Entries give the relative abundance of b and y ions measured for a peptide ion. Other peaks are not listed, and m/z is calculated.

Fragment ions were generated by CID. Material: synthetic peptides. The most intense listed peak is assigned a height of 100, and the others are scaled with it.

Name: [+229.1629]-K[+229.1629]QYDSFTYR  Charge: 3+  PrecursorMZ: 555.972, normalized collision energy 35
175.12;7% = y1
294.22;7% = b1(2+)
338.18;2% = y2
358.25;8% = b2(2+)
439.23;7% = y3
497.29;100% = b4(2+)
540.81;30% = b5(2+)
586.30;2% = y4
587.43;3% = b1
614.34;27% = b6(2+)
664.87;31% = b7(2+)
673.33;55% = y5
715.49;1% = b2
746.40;28% = b8(2+)
788.36;7% = y6
951.42;4% = y7
1079.48;4% = y8
1080.61;2% = b5

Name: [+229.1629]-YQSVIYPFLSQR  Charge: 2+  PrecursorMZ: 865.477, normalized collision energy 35
303.18;2% = y2
390.21;6% = y3
393.23;31% = b1
503.29;5% = y4
521.29;36% = b2
608.32;42% = b3
650.36;3% = y5
707.39;74% = b4
747.41;71% = y6
820.48;100% = b5
910.48;61% = y7
983.54;81% = b6
1023.56;63% = y8
1080.59;2% = b7
1122.63;24% = y9
1209.66;46% = y10
1227.66;11% = b8
1337.72;38% = y11
1340.75;12% = b9
1427.78;4% = b10
1555.84;8% = b11

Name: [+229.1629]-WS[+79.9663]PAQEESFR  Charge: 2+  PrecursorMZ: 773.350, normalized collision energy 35
409.22;8% = y3
416.25;6% = b1
538.26;9% = y4
583.25;9% = b2
667.30;6% = y5
680.30;3% = b3
751.34;6% = b4
795.36;4% = y6
866.40;1% = y7
879.40;5% = b5
963.45;100% = y8
1008.44;5% = b6
1130.45;2% = y9
1137.48;5% = b7

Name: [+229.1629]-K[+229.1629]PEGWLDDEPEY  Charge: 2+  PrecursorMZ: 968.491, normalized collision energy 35
408.18;10% = y3
537.22;1% = y4
585.36;6% = b6(2+)
587.43;22% = b1
642.87;50% = b7(2+)
652.25;4% = y5
700.38;100% = b8(2+)
764.91;79% = b9(2+)
767.27;5% = y6
813.52;18% = b3
870.54;5% = b4
877.95;39% = b11(2+)
880.36;5% = y7
1056.62;5% = b5
1066.44;5% = y8
1123.46;1% = y9
1169.71;5% = b6
1284.74;4% = b7
1349.55;7% = y11
1399.76;11% = b8
1528.80;15% = b9

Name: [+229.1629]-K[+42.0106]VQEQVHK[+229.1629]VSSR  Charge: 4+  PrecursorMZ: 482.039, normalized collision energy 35
175.12;8% = y1
200.64;6% = b1(2+)
250.18;3% = b2(2+)
262.15;5% = y2
314.21;14% = b3(2+)
314.86;32% = y6(3+)
347.88;10% = y7(3+)
349.18;12% = y3
374.22;1% = b7(3+)
378.73;26% = b4(2+)
390.57;7% = y8(3+)
400.28;31% = b1
403.26;43% = y5(2+)
433.58;12% = y9(3+)
442.76;8% = b5(2+)
448.25;28% = y4
471.79;100% = y6(2+)
476.27;18% = y10(3+)
492.29;4% = b6(2+)
493.30;22% = b8(3+)
499.34;48% = b2
509.29;4% = y11(3+)
521.32;87% = y7(2+)
526.32;10% = b9(3+)
555.33;8% = b10(3+)
560.82;14% = b7(2+)
584.35;8% = b11(3+)
585.35;51% = y8(2+)
627.40;28% = b3
649.87;48% = y9(2+)
713.90;6% = y10(2+)
739.45;3% = b8(2+)
756.45;17% = b4
763.44;5% = y11(2+)
788.98;2% = b9(2+)
805.51;2% = y5
884.50;12% = b5
983.57;8% = b6

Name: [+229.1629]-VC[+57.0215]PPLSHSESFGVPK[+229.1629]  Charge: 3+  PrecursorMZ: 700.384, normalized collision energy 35
329.24;2% = b1
376.28;12% = y1
473.33;92% = y2
489.27;5% = b2
496.78;1% = y7(2+)
510.78;6% = b7(2+)
540.30;3% = y8(2+)
554.29;15% = b8(2+)
572.40;8% = y3
586.32;6% = b3
608.83;6% = y9(2+)
618.82;14% = b9(2+)
629.42;28% = y4
652.35;5% = y10(2+)
662.33;23% = b10(2+)
683.37;10% = b4
735.87;6% = b11(2+)
757.41;1% = y12(2+)
764.38;50% = b12(2+)
776.49;11% = y5
796.46;6% = b5
805.94;4% = y13(2+)
813.91;100% = b13(2+)
862.44;3% = b14(2+)
863.52;12% = y6
883.49;6% = b6
885.96;2% = y14(2+)
992.56;4% = y7
1020.55;2% = b7
1079.59;4% = y8